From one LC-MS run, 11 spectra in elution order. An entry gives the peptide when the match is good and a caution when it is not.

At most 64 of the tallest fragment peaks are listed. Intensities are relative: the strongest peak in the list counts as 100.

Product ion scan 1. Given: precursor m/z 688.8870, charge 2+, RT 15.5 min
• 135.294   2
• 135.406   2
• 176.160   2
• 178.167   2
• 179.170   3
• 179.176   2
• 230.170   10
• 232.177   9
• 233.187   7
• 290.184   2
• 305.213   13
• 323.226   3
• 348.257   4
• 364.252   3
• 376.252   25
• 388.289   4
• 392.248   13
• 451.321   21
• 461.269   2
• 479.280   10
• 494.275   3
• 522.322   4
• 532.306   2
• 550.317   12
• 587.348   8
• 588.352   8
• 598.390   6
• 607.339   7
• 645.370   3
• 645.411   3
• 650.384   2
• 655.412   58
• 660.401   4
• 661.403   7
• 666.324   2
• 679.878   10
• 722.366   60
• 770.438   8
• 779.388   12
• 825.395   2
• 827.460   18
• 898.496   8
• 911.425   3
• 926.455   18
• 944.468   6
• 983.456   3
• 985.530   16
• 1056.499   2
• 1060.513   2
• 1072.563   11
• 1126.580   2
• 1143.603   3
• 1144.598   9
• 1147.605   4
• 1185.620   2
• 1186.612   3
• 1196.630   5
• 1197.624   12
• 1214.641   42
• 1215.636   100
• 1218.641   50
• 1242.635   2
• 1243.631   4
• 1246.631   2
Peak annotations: 451.321 (y1 +K(+304.21)); 598.390 (y2 +F); 655.412 (y3 +G); 770.438 (y4 +D); 827.460 (y5 +G); 898.496 (y6 +A); 985.530 (y7 +S); 392.248 (b1 +(+304.21)-S); 479.280 (b2 +S); 550.317 (b3 +A); 607.339 (b4 +G); 722.366 (b5 +D); 779.388 (b6 +G); 926.455 (b7 +F); 461.269 (b2-H2O); 532.306 (b3-H2O); 364.252 (a1); 522.322 (a3); 679.878 (p-H2O²⁺); 305.213 (whole tag)
Candidates:
1. (+304.21)-SSAGDGFK(+304.21) [99%]
Species: Mus musculus

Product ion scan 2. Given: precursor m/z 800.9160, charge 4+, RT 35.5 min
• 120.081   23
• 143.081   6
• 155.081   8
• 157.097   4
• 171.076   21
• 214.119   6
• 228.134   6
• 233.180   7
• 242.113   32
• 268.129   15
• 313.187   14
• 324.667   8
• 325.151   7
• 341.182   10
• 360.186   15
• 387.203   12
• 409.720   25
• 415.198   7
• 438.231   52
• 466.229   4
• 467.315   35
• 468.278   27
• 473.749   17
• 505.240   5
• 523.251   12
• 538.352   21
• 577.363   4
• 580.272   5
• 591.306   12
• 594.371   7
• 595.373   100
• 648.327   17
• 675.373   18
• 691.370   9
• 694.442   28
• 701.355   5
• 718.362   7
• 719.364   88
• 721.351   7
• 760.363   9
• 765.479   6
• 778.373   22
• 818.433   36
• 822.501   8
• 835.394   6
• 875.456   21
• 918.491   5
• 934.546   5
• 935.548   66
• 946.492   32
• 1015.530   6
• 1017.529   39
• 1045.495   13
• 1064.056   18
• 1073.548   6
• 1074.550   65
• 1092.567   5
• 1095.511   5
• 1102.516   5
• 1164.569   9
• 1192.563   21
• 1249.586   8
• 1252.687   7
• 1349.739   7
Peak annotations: no assignments
Candidates: unassigned

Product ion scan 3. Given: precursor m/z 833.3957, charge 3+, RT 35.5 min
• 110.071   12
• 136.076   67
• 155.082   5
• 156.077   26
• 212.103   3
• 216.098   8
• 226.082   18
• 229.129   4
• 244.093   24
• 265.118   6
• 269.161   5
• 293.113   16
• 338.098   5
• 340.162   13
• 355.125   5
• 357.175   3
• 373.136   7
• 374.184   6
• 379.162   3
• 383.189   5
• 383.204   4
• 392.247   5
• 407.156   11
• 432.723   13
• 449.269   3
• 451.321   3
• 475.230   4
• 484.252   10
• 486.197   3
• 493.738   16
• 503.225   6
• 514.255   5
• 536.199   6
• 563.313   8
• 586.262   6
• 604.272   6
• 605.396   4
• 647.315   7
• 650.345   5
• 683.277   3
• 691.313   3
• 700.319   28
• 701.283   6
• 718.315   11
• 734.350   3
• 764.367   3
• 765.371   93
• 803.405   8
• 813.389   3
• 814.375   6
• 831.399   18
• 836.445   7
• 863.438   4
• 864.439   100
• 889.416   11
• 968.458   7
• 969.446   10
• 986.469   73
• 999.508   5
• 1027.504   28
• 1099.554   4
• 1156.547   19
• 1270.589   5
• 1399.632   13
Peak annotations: 156.077 (y1 +H); 269.161 (y2 +L); 383.204 (y3 +N); 484.252 (y4 +T); 647.315 (y5 +Y); 889.416 (y8 +GGQ); 986.469 (y9 +P); 493.738 (y9²⁺); 1099.554 (y10 +I); 392.247 (b1 +(+304.21)-S); 449.269 (b2 +G); 563.313 (b3 +N); 650.345 (b4 +S); 765.371 (b5 +D); 864.439 (b6 +V); 1027.504 (b7 +Y); 1156.547 (b8 +E); 1270.589 (b9 +N); 1399.632 (b10 +E); 969.446 (y9-NH3); 836.445 (a6); 999.508 (a7); 155.082 (int PG); 212.103 (int PGG); 216.098 (int TN); 226.082 (int EN-H2O); 244.093 (int EN); 265.118 (int YT); 293.113 (int YE); 340.162 (int PGGQ); 355.125 (int ENE-H2O); 357.175 (int NEI); 373.136 (int ENE); 379.162 (int YTN); 407.156 (int YEN); 503.225 (int PGGQY); 536.199 (int YENE); 604.272 (int PGGQYT); 110.071 (immonium H); 136.076 (immonium Y)
Candidates:
1. (+304.21)-SGNSDVYENEIPGGQYTNLH [99%]

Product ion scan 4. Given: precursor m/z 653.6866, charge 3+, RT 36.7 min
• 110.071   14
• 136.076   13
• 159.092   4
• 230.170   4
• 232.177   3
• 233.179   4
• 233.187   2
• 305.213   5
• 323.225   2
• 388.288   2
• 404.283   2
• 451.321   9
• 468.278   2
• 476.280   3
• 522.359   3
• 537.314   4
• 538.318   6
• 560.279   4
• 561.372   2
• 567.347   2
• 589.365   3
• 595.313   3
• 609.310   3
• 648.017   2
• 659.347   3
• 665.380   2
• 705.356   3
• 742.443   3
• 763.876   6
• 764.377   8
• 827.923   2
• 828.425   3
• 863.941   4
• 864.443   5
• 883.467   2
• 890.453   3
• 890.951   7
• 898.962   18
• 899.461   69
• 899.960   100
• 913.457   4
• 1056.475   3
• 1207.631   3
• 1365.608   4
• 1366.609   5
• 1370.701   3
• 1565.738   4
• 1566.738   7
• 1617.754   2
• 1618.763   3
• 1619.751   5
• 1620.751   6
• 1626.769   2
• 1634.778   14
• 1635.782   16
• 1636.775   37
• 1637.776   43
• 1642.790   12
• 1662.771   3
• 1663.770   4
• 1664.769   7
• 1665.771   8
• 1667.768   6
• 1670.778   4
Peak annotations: 451.321 (y1 +K(+304.21)); 522.359 (y2 +A); 742.443 (y4 +GY); 1207.631 (y8); 1370.701 (y9 +Y); 476.280 (b2 +(+304.21)-GN); 589.365 (b3 +I); 595.313 (y8-H2O²⁺); 561.372 (a3); 648.017 (p-NH3³⁺); 136.076 (immonium Y); 305.213 (whole tag)
Candidates:
1. (+304.21)-GNIYSLNEGYAK(+304.21) with a sodium ion in place of a proton (+21.982 Da); the site is not settled [40%]
2. none of these [60%]

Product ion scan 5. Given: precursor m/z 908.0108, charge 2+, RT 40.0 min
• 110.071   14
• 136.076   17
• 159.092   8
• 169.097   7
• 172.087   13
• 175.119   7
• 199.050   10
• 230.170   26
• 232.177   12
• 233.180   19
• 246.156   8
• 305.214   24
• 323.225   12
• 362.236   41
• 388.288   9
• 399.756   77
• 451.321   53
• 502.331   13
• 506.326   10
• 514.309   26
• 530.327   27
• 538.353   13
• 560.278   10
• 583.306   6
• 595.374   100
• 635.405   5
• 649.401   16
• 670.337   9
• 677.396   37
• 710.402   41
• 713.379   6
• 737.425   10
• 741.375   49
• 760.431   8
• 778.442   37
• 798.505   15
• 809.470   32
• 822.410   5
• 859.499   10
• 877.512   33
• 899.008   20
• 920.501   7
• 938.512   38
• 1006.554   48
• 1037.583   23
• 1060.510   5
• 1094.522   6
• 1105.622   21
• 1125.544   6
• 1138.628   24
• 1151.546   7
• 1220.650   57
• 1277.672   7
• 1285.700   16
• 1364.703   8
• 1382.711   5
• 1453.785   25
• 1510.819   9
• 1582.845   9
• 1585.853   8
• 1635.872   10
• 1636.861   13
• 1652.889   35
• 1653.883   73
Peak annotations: 451.321 (y1 +K(+304.21)); 538.353 (y2 +S); 595.374 (y3 +G); 710.402 (y4 +D); 809.470 (y5 +V); 938.512 (y6 +E); 1037.583 (y7 +V); 1138.628 (y8 +T); 1285.700 (y9 +F); 1453.785 (y11 +PA); 362.236 (b1 +(+304.21)-G); 530.327 (b3 +PA); 677.396 (b4 +F); 778.442 (b5 +T); 877.512 (b6 +V); 1006.554 (b7 +E); 1105.622 (b8 +V); 1220.650 (b9 +D); 1277.672 (b10 +G); 1364.703 (b11 +S); 920.501 (y6-H2O); 760.431 (b5-H2O); 859.499 (b6-H2O); 502.331 (a3); 649.401 (a4); 899.008 (p-H2O²⁺); 169.097 (int PA); 305.214 (whole tag)
Candidates:
1. (+304.21)-GPAFTVEVDGSK(+304.21) [99%]
Species: Mus musculus

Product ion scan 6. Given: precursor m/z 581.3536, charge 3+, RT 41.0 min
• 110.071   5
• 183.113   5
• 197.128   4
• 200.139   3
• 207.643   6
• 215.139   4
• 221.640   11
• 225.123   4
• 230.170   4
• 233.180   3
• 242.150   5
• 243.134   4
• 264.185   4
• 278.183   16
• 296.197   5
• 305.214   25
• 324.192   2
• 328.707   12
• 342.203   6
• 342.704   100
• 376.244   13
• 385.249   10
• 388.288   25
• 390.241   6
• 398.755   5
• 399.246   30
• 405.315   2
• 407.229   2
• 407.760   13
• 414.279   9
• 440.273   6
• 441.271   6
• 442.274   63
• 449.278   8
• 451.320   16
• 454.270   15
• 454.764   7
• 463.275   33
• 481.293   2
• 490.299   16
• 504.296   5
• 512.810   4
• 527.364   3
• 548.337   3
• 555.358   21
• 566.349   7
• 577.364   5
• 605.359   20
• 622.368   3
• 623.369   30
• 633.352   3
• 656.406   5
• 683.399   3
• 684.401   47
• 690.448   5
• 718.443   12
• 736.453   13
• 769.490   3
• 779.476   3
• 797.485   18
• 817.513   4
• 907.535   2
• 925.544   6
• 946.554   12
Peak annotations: no assignments
Candidates: none found

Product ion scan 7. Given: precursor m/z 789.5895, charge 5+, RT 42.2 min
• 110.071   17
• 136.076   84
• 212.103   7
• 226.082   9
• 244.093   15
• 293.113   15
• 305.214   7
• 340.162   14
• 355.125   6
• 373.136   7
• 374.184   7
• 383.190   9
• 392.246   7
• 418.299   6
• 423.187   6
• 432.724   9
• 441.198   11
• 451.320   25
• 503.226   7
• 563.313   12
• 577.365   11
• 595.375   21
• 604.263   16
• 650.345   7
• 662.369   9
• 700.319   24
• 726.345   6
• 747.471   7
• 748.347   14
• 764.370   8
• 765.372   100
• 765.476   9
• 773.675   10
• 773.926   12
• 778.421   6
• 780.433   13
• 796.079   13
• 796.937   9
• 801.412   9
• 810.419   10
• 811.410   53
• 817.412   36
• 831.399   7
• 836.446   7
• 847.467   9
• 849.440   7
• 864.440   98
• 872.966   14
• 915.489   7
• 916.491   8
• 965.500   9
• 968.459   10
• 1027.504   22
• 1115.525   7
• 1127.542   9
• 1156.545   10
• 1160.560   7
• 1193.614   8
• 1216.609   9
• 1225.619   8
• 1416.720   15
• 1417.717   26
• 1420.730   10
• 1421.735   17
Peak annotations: no assignments
Candidates: none found

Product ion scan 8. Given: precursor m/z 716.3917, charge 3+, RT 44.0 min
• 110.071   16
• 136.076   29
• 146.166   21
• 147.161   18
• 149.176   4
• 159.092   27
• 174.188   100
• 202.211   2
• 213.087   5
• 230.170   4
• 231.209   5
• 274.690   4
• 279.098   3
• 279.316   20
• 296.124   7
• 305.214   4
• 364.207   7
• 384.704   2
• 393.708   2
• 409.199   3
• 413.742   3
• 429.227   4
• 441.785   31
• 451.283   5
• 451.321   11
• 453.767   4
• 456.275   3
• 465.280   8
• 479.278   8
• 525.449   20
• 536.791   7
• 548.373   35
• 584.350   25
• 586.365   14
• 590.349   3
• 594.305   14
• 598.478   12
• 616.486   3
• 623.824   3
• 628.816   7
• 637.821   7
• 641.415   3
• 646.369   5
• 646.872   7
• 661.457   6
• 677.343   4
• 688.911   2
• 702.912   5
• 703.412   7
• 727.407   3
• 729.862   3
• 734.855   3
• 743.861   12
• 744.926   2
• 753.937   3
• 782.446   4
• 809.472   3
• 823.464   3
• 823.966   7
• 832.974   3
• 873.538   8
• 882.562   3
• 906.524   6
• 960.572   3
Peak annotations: 451.321 (y1 +K(+304.21)); 809.472 (y5); 906.524 (y6 +P); 453.767 (y6²⁺); 590.349 (b3 +(+304.21)-LGD); 727.407 (b4 +H); 364.207 (b4²⁺); 413.742 (b5²⁺ +V); 110.071 (immonium H); 159.092 (immonium W); 305.214 (whole tag)
Candidates:
1. (+304.21)-LGDHVWLDPPSSSK(+304.21) via the M+1 peak [35%]
2. none of these [65%]

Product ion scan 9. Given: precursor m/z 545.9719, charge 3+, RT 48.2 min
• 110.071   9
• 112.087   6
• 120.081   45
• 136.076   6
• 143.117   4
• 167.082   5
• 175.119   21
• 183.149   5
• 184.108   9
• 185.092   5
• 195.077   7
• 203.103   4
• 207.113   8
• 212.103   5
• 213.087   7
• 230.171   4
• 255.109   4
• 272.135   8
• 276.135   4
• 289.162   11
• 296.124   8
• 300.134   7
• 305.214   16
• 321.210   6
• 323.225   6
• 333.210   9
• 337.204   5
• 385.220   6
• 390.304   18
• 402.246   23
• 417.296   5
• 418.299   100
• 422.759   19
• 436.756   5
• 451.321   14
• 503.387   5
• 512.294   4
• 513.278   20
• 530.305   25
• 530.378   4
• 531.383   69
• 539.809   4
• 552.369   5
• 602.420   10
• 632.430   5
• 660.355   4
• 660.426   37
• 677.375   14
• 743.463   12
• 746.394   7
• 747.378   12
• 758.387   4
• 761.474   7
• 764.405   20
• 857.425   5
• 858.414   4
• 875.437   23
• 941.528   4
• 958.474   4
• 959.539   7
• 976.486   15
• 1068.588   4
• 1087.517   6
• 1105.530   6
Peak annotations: 175.119 (y1 +R); 289.162 (y2 +N); 402.246 (y3 +L); 530.305 (y4 +Q); 677.375 (y5 +F); 764.405 (y6 +S); 875.437 (y7 +E(-18.01)); 976.486 (y8 +T); 1105.530 (y9 +E); 418.299 (b1 +(+304.21)-L); 531.383 (b2 +L); 660.426 (b3 +E); 761.474 (b4 +T); 959.539 (b6 +E(-18.01)S); 272.135 (y2-NH3); 385.220 (y3-NH3); 512.294 (y4-H2O); 513.278 (y4-NH3); 746.394 (y6-H2O); 747.378 (y6-NH3); 857.425 (y7-H2O); 858.414 (y7-NH3); 958.474 (y8-H2O); 1087.517 (y9-H2O); 743.463 (b4-H2O); 941.528 (b6-H2O); 390.304 (a1); 503.387 (a2); 632.430 (a3); 185.092 (int TE(-18.01)-CO); 195.077 (int TE(-18.01)-H2O); 213.087 (int TE(-18.01)); 276.135 (int FQ); 112.087 (immonium R-NH3); 120.081 (immonium F); 305.214 (whole tag)
Candidates:
1. (+304.21)-LLETE(-18.01)SFQLNR [90%]
Species: Mus musculus

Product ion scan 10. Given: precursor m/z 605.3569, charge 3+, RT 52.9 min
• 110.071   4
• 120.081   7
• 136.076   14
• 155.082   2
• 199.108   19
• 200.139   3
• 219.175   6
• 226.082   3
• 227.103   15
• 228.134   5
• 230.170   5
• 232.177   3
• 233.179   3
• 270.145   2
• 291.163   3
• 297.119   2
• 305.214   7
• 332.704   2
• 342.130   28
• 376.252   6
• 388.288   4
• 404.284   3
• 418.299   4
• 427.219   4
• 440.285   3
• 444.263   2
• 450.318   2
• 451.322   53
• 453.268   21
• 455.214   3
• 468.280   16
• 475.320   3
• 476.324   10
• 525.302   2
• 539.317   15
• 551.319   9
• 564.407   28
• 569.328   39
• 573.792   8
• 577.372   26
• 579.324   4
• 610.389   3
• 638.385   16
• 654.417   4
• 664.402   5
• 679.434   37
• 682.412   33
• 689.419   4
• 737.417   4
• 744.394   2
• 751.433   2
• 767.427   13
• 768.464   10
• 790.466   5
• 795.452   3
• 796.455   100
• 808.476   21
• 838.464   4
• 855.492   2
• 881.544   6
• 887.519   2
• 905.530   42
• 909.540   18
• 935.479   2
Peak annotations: 451.322 (y1 +K(+304.21)); 564.407 (y2 +L); 679.434 (y3 +D); 808.476 (y4 +E); 905.530 (y5 +P); 453.268 (y5²⁺); 468.280 (b1 +(+304.21)-Y); 569.328 (b2 +T); 682.412 (b3 +I); 796.455 (b4 +N); 909.540 (b5 +I); 790.466 (y4-H2O); 887.519 (y5-H2O); 444.263 (y5-H2O²⁺); 551.319 (b2-H2O); 664.402 (b3-H2O); 440.285 (a1); 654.417 (a3); 768.464 (a4); 881.544 (a5); 199.108 (int PE-CO); 200.139 (int IN-CO); 227.103 (int PE); 228.134 (int IN); 342.130 (int PED); 455.214 (int IPED); 136.076 (immonium Y); 305.214 (whole tag)
Candidates:
1. (+304.21)-YTINIPEDLK(+304.21) [99%]
Species: Mus musculus

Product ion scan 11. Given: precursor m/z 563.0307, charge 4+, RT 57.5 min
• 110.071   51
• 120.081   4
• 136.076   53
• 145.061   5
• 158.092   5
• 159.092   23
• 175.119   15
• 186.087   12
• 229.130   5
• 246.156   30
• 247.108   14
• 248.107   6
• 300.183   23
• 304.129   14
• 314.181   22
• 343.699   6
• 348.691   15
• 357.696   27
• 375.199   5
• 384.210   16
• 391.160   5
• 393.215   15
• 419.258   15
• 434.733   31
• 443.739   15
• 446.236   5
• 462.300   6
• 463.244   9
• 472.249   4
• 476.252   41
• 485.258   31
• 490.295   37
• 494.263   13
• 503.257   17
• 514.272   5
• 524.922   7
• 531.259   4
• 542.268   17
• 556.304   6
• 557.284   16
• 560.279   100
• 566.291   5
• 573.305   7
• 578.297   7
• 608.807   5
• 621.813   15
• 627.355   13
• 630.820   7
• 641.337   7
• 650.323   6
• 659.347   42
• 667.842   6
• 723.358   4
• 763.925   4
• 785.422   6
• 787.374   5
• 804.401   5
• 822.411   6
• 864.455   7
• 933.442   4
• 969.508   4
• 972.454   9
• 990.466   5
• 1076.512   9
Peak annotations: 175.119 (y1 +R); 246.156 (y2 +A); 375.199 (y3 +E); 446.236 (y4 +A); 503.257 (y5 +G); 560.279 (y6 +G); 659.347 (y7 +V); 822.411 (y8 +Y); 419.258 (b1 +(+304.21)-N); 490.295 (b2 +A); 627.355 (b3 +H); 314.181 (b3²⁺); 357.696 (b4²⁺ +S); 785.422 (b5 +A); 393.215 (b5²⁺); 434.733 (b6²⁺ +T(-18.01)); 969.508 (b7 +T); 485.258 (b7²⁺); 578.297 (b8²⁺ +W); 621.813 (b9²⁺ +S); 650.323 (b10²⁺ +G); 158.092 (y1-NH3); 229.130 (y2-NH3); 542.268 (y6-H2O); 641.337 (y7-H2O); 804.401 (y8-H2O); 933.442 (y9-NH3); 990.466 (y10-NH3); 1076.512 (y11-H2O); 348.691 (b4-H2O²⁺); 384.210 (b5-H2O²⁺); 476.252 (b7-H2O²⁺); 787.374 (b12-NH3²⁺); 462.300 (a2); 145.061 (int SG); 186.087 (int GQ); 110.071 (immonium H); 136.076 (immonium Y); 159.092 (immonium W)
Candidates:
1. (+304.21)-NAHSAT(-18.01)TWSGQYVGGAEAR [40%]
2. (+304.21)-NAHSATT(-18.01)WSGQYVGGAEAR [35%]
3. (+304.21)-NAHSATTWS(-18.01)GQYVGGAEAR [10%]
4. none of these [15%]
Species: Streptomyces avidinii

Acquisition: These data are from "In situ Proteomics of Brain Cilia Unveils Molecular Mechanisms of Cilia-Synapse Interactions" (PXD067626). Taxonomy: Mus musculus. The sample: extract: streptavidin-enriched biotinylated proteins; fraction: fraction 5. The protein sample was treated with trypsin for digestion. Fragmentation method: HCD.